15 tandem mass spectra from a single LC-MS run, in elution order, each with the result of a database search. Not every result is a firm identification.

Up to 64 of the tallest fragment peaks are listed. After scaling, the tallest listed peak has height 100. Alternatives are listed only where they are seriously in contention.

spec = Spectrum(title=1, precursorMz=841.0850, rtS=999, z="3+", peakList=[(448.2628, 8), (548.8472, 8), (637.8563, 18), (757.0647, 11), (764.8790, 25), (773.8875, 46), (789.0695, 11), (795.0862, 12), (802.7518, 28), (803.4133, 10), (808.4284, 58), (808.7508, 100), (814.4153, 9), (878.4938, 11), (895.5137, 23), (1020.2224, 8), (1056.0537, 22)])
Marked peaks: 448.2628 [y7++], 764.8790 [b14-H3PO4++], 808.4284 [p-H3PO4+++], 878.4938 [y7-NH3], 895.5137 [y7], 1056.0537 [y18++]
Best hit: SRS(+79.97)PITTNHRPSPDPEQRPLR
Probability: 0.40
Runners-up: SRSPITTNHRPS(+79.97)PDPEQRPLR (0.05); S(+79.97)RSPITTNHRPSPDPEQRPLR (0.05)
The peaks do not settle the modification site.

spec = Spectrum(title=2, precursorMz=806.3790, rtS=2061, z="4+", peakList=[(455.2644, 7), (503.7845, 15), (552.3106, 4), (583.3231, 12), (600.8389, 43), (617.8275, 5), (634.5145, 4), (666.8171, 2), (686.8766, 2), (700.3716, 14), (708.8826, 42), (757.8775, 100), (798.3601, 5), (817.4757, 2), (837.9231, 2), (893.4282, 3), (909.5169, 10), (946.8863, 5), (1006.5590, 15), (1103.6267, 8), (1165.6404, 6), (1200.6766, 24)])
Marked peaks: no ion series assigned
Best hit: unassigned

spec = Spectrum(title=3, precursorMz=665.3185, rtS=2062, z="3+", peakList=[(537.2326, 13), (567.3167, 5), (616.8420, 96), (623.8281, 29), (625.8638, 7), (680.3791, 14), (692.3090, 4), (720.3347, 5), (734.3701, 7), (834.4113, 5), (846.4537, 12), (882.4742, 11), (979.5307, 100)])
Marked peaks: 537.2326 [b5], 623.8281 [y13-H3PO4++], 680.3791 [y14-H3PO4++], 882.4742 [y9], 979.5307 [y10]
Best hit: (-17.03)-QPAQELS(+79.97)PTPGGTAHQALK
Probability: 0.45
Runners-up: (-17.03)-QPAQELSPT(+79.97)PGGTAHQALK (0.10)
The peaks do not settle the modification site.

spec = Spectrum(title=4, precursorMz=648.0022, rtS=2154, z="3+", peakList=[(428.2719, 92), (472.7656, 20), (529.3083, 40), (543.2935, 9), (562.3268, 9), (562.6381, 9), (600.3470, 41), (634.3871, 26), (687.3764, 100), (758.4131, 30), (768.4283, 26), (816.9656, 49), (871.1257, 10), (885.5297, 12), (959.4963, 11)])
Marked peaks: 529.3083 [y5], 600.3470 [y6], 687.3764 [y7], 758.4131 [y8], 768.4283 [y15++], 816.9656 [y16++], 885.5297 [b9-H3PO4], 959.4963 [y10]
Best hit: AAS(+79.97)PPRPLLSNASATPVGR
Probability: 0.90
Theoretical neutral mass: 1940.9833 Da
Precursor error: +0.7 ppm
Explained intensity: 64%
Organism: Homo sapiens

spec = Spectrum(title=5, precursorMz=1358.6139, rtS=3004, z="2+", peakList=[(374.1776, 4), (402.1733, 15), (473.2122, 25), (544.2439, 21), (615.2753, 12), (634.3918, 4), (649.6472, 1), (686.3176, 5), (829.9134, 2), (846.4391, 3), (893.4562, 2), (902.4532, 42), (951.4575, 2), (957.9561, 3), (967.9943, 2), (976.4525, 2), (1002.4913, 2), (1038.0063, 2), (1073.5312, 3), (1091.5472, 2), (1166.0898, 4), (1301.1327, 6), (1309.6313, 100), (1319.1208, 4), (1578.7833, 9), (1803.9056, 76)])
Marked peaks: 374.1776 [a3], 402.1733 [b3], 473.2122 [b4], 544.2439 [b5], 615.2753 [b6], 686.3176 [b7], 846.4391 [y7], 902.4532 [y17-H3PO4++], 951.4575 [y17++], 1002.4913 [y19-H3PO4++], 1038.0063 [y20-H3PO4++], 1073.5312 [y21-H3PO4++], 1309.6313 [p-H3PO4++], 1578.7833 [y14-H3PO4], 1803.9056 [y17-H3PO4]
Best hit: (+42.01)-MDLAAAAEPGAGS(+79.97)QHLEVRDEVAEK
Probability: 0.90
Theoretical neutral mass: 2715.2211 Da
Precursor error: -2.9 ppm
Explained intensity: 91%
Organism: Homo sapiens

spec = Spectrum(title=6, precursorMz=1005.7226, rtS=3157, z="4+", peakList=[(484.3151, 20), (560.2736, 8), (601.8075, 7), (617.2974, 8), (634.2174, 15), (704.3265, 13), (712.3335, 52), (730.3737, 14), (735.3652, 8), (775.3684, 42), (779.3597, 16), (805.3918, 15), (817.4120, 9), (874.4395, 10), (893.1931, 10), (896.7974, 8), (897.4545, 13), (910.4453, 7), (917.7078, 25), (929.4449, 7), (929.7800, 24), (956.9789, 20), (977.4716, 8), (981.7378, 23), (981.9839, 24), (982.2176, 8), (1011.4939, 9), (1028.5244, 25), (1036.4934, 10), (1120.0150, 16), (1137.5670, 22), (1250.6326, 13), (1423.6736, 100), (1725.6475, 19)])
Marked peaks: 560.2736 [y6], 617.2974 [y7], 704.3265 [y8], 712.3335 [y15++], 775.3684 [y9], 779.3597 [b15-H3PO4++], 817.4120 [b8], 874.4395 [b9], 1011.4939 [y11], 1137.5670 [b12-H3PO4], 1423.6736 [y15]
Best hit: AVSPPHLDGPPS(+79.97)PRS(+79.97)PVIGSEVFLPNSNHVASGAGEAGR
Probability: 0.65
Runners-up: AVS(+79.97)PPHLDGPPSPRS(+79.97)PVIGSEVFLPNSNHVASGAGEAGR (0.10); AVSPPHLDGPPS(+79.97)PRSPVIGS(+79.97)EVFLPNSNHVASGAGEAGR (0.05)
The peaks do not settle the modification site.

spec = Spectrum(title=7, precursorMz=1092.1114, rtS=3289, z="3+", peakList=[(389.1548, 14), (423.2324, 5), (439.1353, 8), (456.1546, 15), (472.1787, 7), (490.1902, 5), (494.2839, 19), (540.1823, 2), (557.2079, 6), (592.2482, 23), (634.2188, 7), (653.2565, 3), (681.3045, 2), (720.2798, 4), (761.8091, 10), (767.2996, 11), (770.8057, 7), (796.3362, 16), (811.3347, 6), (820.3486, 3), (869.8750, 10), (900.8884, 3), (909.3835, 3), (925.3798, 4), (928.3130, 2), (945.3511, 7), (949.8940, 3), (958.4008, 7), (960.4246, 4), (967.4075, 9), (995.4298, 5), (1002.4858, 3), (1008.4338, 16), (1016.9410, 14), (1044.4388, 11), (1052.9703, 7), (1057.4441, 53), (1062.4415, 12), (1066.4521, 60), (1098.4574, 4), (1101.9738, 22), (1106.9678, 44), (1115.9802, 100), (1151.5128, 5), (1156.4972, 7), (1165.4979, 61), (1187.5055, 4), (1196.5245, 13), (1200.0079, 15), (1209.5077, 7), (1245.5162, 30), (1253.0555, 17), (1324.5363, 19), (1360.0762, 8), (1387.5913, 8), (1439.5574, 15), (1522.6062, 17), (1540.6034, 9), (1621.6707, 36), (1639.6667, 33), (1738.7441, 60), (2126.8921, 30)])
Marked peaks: no ion series assigned
Best hit: not identified

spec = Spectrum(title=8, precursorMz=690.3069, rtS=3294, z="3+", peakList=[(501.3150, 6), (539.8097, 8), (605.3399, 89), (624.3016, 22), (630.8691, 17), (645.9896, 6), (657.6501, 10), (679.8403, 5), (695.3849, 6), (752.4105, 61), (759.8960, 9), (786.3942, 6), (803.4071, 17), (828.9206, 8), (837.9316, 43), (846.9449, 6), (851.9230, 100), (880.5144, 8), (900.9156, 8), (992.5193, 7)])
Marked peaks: 539.8097 [y9++], 605.3399 [y5], 630.8691 [y11-H3PO4++], 657.6501 [p-H3PO4+++], 679.8403 [y11++], 695.3849 [y12-H3PO4++], 752.4105 [y6], 759.8960 [y13-H3PO4++], 803.4071 [y14-H3PO4++], 846.9449 [y15-H3PO4++], 880.5144 [y7]
Best hit: T(+79.97)PSSEEIS(+79.97)PTKFPGLYR
Probability: 0.75
Runners-up: TPS(+79.97)SEEIS(+79.97)PTKFPGLYR (0.15); TPSS(+79.97)EEIS(+79.97)PTKFPGLYR (0.05)
The peaks do not settle the modification site.
Organism: Homo sapiens

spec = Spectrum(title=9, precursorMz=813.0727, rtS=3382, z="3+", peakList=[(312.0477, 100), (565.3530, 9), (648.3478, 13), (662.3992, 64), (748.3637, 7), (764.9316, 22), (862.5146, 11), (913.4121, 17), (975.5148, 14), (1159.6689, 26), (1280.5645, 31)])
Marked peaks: 565.3530 [y5], 648.3478 [b6-H3PO4], 662.3992 [y6], 862.5146 [y8]
Best hit: VERPPS(+79.97)PFSMAPQASLPPVPPR
Probability: 0.55
Runners-up: VERPPSPFS(+79.97)MAPQASLPPVPPR (0.05)
The peaks do not settle the modification site.

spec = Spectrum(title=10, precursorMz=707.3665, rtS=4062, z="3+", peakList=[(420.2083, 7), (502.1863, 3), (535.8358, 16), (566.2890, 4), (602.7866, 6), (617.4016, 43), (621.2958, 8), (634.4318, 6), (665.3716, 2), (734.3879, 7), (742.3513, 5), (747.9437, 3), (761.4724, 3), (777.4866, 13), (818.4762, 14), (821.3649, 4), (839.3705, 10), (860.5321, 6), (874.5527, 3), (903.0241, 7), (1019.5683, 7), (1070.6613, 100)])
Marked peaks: 535.8358 [y9++], 617.4016 [y5], 818.4762 [y14++], 839.3705 [b8-H3PO4], 860.5321 [y7], 1070.6613 [y9]
Best hit: S(+79.97)MSVDLSHIPLKDPLLFK
Probability: 0.55
Runners-up: SMS(+79.97)VDLSHIPLKDPLLFK (0.30)
The peaks do not settle the modification site.
Organism: Homo sapiens

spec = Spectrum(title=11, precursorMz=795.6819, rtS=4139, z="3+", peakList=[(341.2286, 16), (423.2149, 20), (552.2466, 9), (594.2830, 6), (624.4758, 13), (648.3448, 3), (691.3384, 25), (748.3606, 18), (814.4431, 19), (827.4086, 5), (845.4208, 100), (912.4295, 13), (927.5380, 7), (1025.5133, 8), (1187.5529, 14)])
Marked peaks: 423.2149 [y9++], 594.2830 [y6], 691.3384 [y7], 748.3606 [y8], 827.4086 [y9-H2O], 845.4208 [y9]
Best hit: SWPLSIS(+79.97)DSDSGLDPGPGAGDFK
Probability: 0.10
Runners-up: SWPLSISDSDS(+79.97)GLDPGPGAGDFK (0.10); SWPLS(+79.97)ISDSDSGLDPGPGAGDFK (0.10); SWPLSISDS(+79.97)DSGLDPGPGAGDFK (0.10)
The peaks do not settle the modification site.

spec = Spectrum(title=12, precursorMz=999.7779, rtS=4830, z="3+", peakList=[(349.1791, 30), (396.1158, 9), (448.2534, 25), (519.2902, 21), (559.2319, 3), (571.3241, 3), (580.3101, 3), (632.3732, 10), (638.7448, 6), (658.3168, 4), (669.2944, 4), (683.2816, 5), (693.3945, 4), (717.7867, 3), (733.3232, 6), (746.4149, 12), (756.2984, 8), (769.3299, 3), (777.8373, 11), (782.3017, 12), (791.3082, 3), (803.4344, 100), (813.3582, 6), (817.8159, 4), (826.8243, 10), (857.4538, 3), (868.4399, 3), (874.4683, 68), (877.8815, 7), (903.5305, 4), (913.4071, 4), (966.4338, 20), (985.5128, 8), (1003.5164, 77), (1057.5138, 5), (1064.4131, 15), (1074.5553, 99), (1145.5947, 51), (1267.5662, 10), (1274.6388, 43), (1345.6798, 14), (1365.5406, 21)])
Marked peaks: 349.1791 [y3], 396.1158 [b3], 448.2534 [y4], 519.2902 [y5], 632.3732 [y6], 746.4149 [y7], 756.2984 [b7-H3PO4], 803.4344 [y8], 857.4538 [y9-NH3], 874.4683 [y9], 966.4338 [b9-H3PO4], 985.5128 [y10-H2O], 1003.5164 [y10], 1057.5138 [y11-NH3], 1064.4131 [b9], 1074.5553 [y11], 1145.5947 [y12], 1267.5662 [b12-H3PO4], 1274.6388 [y13], 1345.6798 [y14], 1365.5406 [b12]
Best hit: LDS(+79.97)PPPS(+79.97)PITEASEAAEAAEAGNLAVSSR
Probability: 0.98
Theoretical neutral mass: 2996.3053 Da
Precursor error: +2.2 ppm
Explained intensity: 86%
Organism: Homo sapiens

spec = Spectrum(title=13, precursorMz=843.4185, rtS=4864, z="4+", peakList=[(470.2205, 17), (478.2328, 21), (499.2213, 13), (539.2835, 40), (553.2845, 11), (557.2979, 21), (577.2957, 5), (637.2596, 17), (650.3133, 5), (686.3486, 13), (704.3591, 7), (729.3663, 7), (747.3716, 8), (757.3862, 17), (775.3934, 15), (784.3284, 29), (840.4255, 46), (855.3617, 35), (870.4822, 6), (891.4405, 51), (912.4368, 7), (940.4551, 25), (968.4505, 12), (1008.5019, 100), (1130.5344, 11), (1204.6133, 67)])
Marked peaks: 478.2328 [int(PPPAD)], 539.2835 [y5-H3PO4], 577.2957 [int(PPPADV)], 637.2596 [y5], 686.3486 [y6-H3PO4], 757.3862 [y7-H3PO4], 784.3284 [y6], 840.4255 [b8], 855.3617 [y7], 870.4822 [y8-H3PO4], 940.4551 [y17++], 968.4505 [y8], 1008.5019 [b10], 1204.6133 [b12]
Best hit: ILDPNTGEPAPVLSSPPPADVSTFLAFPS(+79.97)PEK
Probability: 0.90
Theoretical neutral mass: 3369.6422 Da
Precursor error: +0.8 ppm
Explained intensity: 72%
Organism: Homo sapiens

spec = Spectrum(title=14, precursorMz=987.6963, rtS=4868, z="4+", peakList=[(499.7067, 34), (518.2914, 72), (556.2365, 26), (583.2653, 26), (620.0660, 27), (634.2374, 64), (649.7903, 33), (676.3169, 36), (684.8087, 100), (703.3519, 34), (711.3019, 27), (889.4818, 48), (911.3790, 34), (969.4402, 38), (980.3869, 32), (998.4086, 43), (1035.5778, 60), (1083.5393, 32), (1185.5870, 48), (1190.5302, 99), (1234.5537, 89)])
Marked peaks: 499.7067 [b9++], 583.2653 [b11-NH3++], 684.8087 [b13++], 711.3019 [b6], 911.3790 [b8], 980.3869 [b9-H2O], 998.4086 [b9], 1190.5302 [y20++]
Best hit: KHSDNEAESIADALSSTSNILASEFFEEEKQES(+79.97)PK
Probability: 0.50

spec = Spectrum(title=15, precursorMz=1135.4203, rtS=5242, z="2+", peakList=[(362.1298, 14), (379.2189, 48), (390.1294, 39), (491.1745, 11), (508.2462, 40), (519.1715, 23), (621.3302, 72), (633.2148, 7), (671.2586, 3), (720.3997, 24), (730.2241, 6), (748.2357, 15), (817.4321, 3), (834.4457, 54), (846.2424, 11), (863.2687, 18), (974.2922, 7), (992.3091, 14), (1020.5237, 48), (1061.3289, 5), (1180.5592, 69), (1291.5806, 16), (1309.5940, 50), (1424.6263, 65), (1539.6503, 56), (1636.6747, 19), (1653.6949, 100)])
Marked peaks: no ion series assigned
Best hit: unidentified

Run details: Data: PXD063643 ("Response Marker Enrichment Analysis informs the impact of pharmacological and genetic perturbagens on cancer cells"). Biological source: Homo sapiens. This study builds and validates an enrichment method, Response Marker Enrichment Analysis, for inferring the effects of drugs on cancer cells from proteomics data. In this phosphoproteomics set, three acute myeloid leukaemia cell lines (P31/FUJ, MV4-11, HL-60) were treated with cytarabine for 2, 6 or 24 hours or left as controls, in triplicate, to build compound activity marker signatures. The sample: strain: HL-60; material: acute myeloid leukaemia cell line cells; health: acute myeloid leukaemia; treatment: cytarabine; dose: 2 µM; time: 2 h; extract: phosphopeptide enrichment (TiO2). Proteolysis was carried out with trypsin. Which instrument? Q Exactive.